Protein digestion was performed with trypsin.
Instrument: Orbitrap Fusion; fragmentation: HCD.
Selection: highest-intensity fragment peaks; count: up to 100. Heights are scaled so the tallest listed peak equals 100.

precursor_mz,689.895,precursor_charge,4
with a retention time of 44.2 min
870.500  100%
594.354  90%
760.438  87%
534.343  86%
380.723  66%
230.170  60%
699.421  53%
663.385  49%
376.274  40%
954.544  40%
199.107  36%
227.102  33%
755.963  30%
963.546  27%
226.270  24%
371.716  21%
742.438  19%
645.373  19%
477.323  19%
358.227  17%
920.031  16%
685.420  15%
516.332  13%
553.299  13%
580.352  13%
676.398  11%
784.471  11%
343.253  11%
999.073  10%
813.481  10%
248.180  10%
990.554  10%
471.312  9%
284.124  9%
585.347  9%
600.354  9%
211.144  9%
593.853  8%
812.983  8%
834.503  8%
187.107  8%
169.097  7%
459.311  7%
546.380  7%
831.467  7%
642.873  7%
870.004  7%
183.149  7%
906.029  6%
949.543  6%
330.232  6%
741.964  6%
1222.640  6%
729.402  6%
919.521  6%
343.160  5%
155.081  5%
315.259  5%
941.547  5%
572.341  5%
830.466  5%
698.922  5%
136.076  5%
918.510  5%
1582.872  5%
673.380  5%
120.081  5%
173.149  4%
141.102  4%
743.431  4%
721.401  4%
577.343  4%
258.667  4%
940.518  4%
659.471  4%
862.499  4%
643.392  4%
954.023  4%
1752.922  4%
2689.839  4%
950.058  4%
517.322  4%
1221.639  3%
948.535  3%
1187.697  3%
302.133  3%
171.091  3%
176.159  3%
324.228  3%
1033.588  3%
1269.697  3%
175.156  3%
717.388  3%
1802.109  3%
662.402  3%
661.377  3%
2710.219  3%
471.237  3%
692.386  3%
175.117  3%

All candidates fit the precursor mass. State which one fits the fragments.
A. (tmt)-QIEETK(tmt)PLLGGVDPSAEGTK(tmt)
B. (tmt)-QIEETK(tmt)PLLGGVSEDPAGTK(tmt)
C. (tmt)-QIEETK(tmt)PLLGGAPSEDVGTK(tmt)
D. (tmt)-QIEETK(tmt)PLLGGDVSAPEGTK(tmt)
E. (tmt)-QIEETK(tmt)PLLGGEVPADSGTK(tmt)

D, sequence (tmt)-QIEETK(tmt)PLLGGDVSAPEGTK(tmt). Matched b and y ion counts: 17 for A, 15 for B, 14 for C, 23 for D and 14 for E.

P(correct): 99%
Fragment annotation:
b12^2	870.50
b6^2	594.35
y5	760.44
y3	534.34
y5^2	380.72
cleaved tag	230.17
b8^2	699.42
y4	663.39
y1	376.27
b14-H2O^2	954.54
int(PE-CO)	199.11
int(PE)	227.10
b9^2	755.96
b14^2	963.55
y5-H2O^2	371.72
y4-H2O	645.37
y2	477.32
b1	358.23
b13^2	920.03
y3-H2O	516.33
int(PLLGGD)	553.30
b10^2	784.47
b15^2	999.07
b11^2 13C	813.48
b15-NH3^2	990.55
b2	471.31
int(PEG)	284.12
b6-H2O^2	585.35
b3	600.35
int(PL)	211.14
b11^2	812.98
int(VS)	187.11
int(AP)	169.10
y2-H2O	459.31
y6	831.47
b7^2	642.87
int(PL-CO)	183.15
a1	330.23
b4	729.40
p^3	919.52
int(LGGD)	343.16
y7	918.51
int(AP-CO)	141.10
y3-H2O^2	258.67
y3-NH3	517.32
b6	1187.70
int(DVS)	302.13
int(PLL)	324.23